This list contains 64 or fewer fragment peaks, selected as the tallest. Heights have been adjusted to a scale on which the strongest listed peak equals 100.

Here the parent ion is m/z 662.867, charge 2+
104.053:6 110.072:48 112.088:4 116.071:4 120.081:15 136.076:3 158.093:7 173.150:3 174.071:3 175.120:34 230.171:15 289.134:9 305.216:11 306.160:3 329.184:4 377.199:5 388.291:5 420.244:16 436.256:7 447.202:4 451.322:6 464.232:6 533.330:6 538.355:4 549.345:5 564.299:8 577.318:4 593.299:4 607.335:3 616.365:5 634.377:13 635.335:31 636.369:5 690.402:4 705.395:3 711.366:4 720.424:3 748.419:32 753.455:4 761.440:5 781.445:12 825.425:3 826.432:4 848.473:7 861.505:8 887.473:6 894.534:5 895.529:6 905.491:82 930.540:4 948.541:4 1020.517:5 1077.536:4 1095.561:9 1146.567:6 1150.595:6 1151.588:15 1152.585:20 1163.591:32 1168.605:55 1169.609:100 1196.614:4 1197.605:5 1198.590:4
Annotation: 104.053 imm(M) | 112.088 imm(R-NH3) | 158.093 y1-NH3 | 175.120 y1 | 289.134 y2-NH3 | 305.216 cleaved tag | 306.160 y2 | 329.184 internal GSAL | 377.199 y3 | 420.244 b1 | 447.202 y4-NH3 | 464.232 y4 | 564.299 b3 | 577.318 y5 | 635.335 b4 | 690.402 y6 | 720.424 a5 | 748.419 b5 | 761.440 y7 | 848.473 y8 | 861.505 b6 | 887.473 y9-H2O | 905.491 y9 | 930.540 b7-H2O | 948.541 b7
Best candidate: [TMTpro]-DGSALISAMR
ID confidence: very high
Competing matches: -
Formula: C49[13C]7H98N14[15N]2O18S
Bond coverage: 9 of 9
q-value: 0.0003
Species: Mus musculus
Observed mass: 1323.719 Da

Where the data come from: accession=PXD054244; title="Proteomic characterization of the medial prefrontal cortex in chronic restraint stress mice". The sample analysed here came from Mus musculus. Medial prefrontal cortex lysed in SDS buffer with protease inhibitors, reduced with DTT, alkylated with iodoacetamide, acetone precipitated, digested, TMT labelled; LC-MS/MS on Orbitrap Fusion Lumos. Sample details: material: medial prefrontal cortex. The proteins were cleaved with trypsin. Mass spectrometer: Orbitrap Fusion Lumos.